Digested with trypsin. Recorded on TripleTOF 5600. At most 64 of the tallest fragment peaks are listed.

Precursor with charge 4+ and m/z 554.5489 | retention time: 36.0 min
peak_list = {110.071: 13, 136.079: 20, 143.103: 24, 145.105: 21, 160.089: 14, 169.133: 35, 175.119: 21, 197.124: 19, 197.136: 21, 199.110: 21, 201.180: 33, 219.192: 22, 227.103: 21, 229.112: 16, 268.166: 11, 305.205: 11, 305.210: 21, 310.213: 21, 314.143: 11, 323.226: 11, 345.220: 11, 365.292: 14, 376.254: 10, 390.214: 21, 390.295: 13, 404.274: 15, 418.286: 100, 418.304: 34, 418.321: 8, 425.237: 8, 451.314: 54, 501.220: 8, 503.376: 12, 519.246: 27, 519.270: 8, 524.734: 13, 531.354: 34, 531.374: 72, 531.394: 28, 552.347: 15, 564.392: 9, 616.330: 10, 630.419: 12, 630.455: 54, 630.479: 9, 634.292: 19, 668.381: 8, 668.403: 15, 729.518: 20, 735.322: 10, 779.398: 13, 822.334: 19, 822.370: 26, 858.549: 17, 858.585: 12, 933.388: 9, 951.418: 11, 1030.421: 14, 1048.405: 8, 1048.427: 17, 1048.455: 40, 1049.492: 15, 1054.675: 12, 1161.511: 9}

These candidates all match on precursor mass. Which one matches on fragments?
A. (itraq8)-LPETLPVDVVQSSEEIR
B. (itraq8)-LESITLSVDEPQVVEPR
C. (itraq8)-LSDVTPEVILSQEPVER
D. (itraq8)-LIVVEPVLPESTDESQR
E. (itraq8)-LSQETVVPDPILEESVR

(itraq8)-LIVVEPVLPESTDESQR, choice D. Looking at matched b and y ions, we get 4 for A, 2 for B, 2 for C, 16 for D and 2 for E.

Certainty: confident
Labelled peaks:
* 175.12 = y1
* 305.21 = cleaved tag
* 310.21 = int PVL
* 390.21 = y3
* 390.30 = a1
* 418.30 = b1
* 425.24 = int VVEP
* 503.38 = a2
* 519.25 = y4
* 524.73 = y9++
* 531.37 = b2
* 630.46 = b3
* 634.29 = y5
* 729.52 = b4
* 735.32 = y6
* 822.37 = y7
* 858.55 = b5
* 933.39 = y8-H2O
* 951.42 = y8
* 1030.42 = y9-H2O
* 1048.46 = y9
* 1054.68 = b7
* 1161.51 = y10